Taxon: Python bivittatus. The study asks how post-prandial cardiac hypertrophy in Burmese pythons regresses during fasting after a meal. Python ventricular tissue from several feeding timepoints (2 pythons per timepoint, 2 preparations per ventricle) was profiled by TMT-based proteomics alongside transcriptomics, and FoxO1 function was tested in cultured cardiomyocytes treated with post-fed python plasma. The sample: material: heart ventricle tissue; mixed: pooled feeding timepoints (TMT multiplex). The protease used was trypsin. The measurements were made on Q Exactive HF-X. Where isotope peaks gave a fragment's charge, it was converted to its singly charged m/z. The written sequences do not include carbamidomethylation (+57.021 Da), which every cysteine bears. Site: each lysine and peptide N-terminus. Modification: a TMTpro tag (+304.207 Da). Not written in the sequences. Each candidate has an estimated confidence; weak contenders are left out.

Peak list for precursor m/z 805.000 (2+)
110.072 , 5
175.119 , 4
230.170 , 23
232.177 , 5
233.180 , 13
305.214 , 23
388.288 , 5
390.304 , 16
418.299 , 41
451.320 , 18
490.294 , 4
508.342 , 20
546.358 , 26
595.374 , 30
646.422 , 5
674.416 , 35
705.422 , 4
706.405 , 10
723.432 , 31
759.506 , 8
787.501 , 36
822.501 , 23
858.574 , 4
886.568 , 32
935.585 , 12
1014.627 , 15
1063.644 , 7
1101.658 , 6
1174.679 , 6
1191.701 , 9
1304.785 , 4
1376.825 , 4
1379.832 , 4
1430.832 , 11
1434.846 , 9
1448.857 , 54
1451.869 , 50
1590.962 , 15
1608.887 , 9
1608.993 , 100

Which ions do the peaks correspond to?
y1 451.320
y2 508.342
y3 595.374
y4 723.432
y5 822.501
y6 935.585
y7 1063.644
y8 1191.701
b1 418.299
b2 546.358
b3 674.416
b4 787.501
b5 886.568
b6 1014.627
b7 1101.658
y4-18 705.422
y4-17 706.405
y8-17 1174.679
a1 390.304
a3 646.422
a4 759.506
a5 858.574
prec 1608.993
intact tag 305.214

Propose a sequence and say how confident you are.
1. LQQLVQSGK | 99%

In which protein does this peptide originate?
Acyl-coenzyme A oxidase (ACOX2, A0A9F2NW75), residues 512 to 520.